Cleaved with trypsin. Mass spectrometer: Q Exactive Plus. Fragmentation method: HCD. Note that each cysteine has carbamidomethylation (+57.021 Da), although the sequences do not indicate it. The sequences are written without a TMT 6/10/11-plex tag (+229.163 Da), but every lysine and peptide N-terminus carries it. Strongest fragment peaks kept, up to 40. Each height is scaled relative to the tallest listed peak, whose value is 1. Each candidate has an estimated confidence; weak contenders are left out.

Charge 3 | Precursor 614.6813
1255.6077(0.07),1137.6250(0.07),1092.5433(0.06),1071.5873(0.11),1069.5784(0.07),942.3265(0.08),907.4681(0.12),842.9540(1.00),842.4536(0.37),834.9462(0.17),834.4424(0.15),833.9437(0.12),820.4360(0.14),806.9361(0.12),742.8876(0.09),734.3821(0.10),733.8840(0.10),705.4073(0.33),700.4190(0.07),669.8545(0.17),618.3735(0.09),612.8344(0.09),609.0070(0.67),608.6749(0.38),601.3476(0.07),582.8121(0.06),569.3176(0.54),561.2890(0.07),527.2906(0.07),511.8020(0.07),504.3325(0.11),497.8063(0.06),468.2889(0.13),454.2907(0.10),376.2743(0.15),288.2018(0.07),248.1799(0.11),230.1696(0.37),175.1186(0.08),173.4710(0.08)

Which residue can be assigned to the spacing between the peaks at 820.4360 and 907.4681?
The gap equals 87.0321 and corresponds to serine (S), which has a residue mass of 87.0320.

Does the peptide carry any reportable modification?
No, none to report.

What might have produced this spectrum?
KYGQSDSNQK
Confidence: 99%

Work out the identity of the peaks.
376.2743 -> y1, 504.3325 -> y2, 618.3735 -> y3, 705.4073 -> y4, 820.4360 -> y5, 907.4681 -> y6, 1092.5433 -> y8, 1255.6077 -> y9, 468.2889 -> b4 2+, 511.8020 -> b5 2+, 1137.6250 -> b6, 569.3176 -> b6 2+, 612.8344 -> b7 2+, 669.8545 -> b8 2+, 733.8840 -> b9 2+, 601.3476 -> y3-NH3, 608.6749 -> precursor-H2O 3+, 609.0070 -> precursor-NH3 3+, 230.1696 -> tag ion, 734.3821 -> b9 2+ isotope

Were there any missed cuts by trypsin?
1 found, after K1.

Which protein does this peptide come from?
protein-ribulosamine 3-kinase (CTHT_0007490, G0RYQ2, Chaetomium thermophilum), residues 306 to 315.

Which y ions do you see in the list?
y1, y2, y3, y4, y5, y6, y8 and y9.